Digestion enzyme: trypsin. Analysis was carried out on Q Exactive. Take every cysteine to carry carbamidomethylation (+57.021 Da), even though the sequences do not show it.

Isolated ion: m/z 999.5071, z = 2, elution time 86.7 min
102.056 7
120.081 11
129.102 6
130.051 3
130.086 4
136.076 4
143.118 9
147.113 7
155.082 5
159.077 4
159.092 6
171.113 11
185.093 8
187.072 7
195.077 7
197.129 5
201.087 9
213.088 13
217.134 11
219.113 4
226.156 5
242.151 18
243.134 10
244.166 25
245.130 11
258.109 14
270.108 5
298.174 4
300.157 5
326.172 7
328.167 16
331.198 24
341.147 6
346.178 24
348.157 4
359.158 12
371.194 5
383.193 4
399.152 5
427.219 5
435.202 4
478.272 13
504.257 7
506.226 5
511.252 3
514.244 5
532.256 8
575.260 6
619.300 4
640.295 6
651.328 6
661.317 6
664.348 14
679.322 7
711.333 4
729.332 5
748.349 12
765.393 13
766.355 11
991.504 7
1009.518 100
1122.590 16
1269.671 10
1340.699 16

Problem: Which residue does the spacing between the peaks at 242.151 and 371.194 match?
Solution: Gap: 129.043 | Match: glutamate (E) | Residue mass: 129.043

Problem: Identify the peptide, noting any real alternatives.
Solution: AGLETGEAFIPFTWFSPK (0.99)

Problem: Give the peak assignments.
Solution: 102.056 (E immonium), 120.081 (F immonium), 129.102 (y1-H2O), 130.086 (y1-NH3), 143.118 (int GL-CO), 147.113 (y1), 159.077 (int TG), 159.092 (W immonium), 171.113 (int GL), 185.093 (int SP), 187.072 (int GE), 201.087 (int EA), 217.134 (int PF-CO), 219.113 (int AF), 226.156 (y2-H2O), 242.151 (b3), 243.134 (int LE), 244.166 (y2), 245.130 (int PF), 258.109 (int GEA), 300.157 (int GLE), 328.167 (int PFT-H2O), 331.198 (y3), 346.178 (int PFT), 348.157 (int EAF), 359.158 (int TGEA), 371.194 (b4), 435.202 (int FTW), 478.272 (y4), 511.252 (b6-H2O), 532.256 (int PFTW), 640.295 (b7-H2O), 664.348 (y5), 679.322 (int PFTWF), 711.333 (b8-H2O), 765.393 (y6), 766.355 (int PFTWFS), 991.504 (y8-H2O), 1009.518 (y8), 1122.590 (y9), 1269.671 (y10), 1340.699 (y11)

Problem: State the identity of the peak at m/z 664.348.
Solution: m/z 664.348 corresponds to y5, i.e. the last 5 residues (WFSPK), charge 1+.

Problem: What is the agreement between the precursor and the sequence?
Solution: Calc. m/z 999.5040, error +3.1 ppm.

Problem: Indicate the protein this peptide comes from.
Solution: Uncharacterized protein (HMPREF9195_01286, A0AA87NUP3, Treponema medium), residues 56 to 73.